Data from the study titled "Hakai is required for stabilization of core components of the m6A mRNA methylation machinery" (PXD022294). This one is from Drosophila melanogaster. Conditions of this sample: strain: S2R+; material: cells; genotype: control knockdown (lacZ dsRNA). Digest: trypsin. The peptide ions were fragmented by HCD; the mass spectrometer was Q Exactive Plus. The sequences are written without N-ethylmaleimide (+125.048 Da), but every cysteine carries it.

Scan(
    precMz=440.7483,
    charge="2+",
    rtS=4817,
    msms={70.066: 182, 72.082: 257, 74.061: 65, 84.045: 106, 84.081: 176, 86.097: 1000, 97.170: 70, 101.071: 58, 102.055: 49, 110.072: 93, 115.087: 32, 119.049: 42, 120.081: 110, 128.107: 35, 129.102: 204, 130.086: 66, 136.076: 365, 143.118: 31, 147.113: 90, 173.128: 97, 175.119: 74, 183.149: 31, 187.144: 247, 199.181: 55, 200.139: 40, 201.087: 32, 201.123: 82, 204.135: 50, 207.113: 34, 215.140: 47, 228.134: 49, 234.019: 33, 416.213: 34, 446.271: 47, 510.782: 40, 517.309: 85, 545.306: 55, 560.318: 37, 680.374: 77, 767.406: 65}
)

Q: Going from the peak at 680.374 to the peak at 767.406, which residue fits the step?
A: They sit 87.032 apart, and that matches serine (S) (residue mass 87.032).

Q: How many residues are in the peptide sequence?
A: 8 residues in total.

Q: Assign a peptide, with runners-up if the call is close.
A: LSYAASLR
Match confidence: 0.99

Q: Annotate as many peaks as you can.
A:
| m/z | ion |
|---|---|
| 175.12 | y1 |
| 446.27 | y4 |
| 517.31 | y5 |
| 680.37 | y6 |
| 767.41 | y7 |
| 201.12 | b2 |
| 173.13 | a2 |
| 86.10 | Imm-L/I |
| 136.08 | Imm-Y |

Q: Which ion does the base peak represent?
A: m/z: 86.097 | Ion: Imm-L/I | Description: the immonium ion of leucine or isoleucine

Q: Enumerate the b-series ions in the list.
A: b2.

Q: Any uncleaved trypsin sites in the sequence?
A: No missed sites.

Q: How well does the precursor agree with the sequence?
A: The m/z calculates to 440.7480, so the error is +0.7 ppm.